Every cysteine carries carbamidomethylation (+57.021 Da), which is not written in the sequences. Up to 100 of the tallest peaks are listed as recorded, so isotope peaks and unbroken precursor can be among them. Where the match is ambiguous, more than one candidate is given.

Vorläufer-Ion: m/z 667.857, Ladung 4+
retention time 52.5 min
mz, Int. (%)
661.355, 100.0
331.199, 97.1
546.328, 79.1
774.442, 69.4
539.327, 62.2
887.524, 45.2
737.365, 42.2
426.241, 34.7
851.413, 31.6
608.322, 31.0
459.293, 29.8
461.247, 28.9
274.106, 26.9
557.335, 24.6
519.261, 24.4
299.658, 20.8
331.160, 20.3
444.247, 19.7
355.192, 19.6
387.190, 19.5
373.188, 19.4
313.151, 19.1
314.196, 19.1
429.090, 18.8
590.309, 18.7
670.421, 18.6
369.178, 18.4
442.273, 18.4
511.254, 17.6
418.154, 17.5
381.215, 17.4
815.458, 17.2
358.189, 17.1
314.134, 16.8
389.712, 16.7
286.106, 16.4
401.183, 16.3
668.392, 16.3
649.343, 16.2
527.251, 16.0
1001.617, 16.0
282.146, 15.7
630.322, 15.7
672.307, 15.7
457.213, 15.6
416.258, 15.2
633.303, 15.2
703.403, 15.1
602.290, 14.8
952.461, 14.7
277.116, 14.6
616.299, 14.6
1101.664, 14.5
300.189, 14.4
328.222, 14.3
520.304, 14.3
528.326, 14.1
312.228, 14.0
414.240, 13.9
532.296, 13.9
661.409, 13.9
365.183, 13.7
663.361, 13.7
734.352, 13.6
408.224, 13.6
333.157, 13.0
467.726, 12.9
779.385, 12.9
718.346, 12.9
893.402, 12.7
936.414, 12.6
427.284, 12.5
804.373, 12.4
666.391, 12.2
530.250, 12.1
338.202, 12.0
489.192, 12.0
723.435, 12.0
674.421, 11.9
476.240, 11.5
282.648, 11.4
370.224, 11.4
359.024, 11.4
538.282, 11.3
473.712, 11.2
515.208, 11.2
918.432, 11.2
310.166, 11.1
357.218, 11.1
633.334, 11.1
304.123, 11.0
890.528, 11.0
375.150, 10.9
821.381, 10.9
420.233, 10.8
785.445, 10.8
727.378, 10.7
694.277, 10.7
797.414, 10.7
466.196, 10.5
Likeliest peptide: AFNKFENTSDALSAATLLIDSKPSK (confidence 99%)
From protein: Nucleolar protein 58 (LOC123424804, A0A8I6XCZ6); Residues: 46-70; Observed mass: 2667.399 Da; Order not fixed by the main ion series: A1-N3, D10-A15, T16-L17, P23-K25
Ion assignments: 331.199 is y3; 459.293 is y4; 546.328 is y5; 661.355 is y6; 774.442 is y7; 887.524 is y8; 1101.664 is y10; 815.458 is y16 2+; 333.157 is b3; 461.247 is b4; 608.322 is b5; 737.365 is b6; 369.178 is b6 2+; 851.413 is b7; 952.461 is b8; 442.273 is y4-NH3; 528.326 is y5-H2O; 590.309 is b5-H2O; 467.726 is b8-H2O 2+; 663.361 is p-H2O 4+; 274.106 is int SDA; 313.151 is int DSK-H2O; 331.160 is int DSK; 357.218 is int AATL; 375.150 is int TSDA; 387.190 is int SDAL; 444.247 is int IDSK; 519.261 is int NKFE

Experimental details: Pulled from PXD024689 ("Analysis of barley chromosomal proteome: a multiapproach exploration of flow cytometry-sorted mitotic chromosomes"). Source species: Hordeum vulgare. Recorded for this sample: strain: Morex. Protease: trypsin. Acquisition instrument: maXis.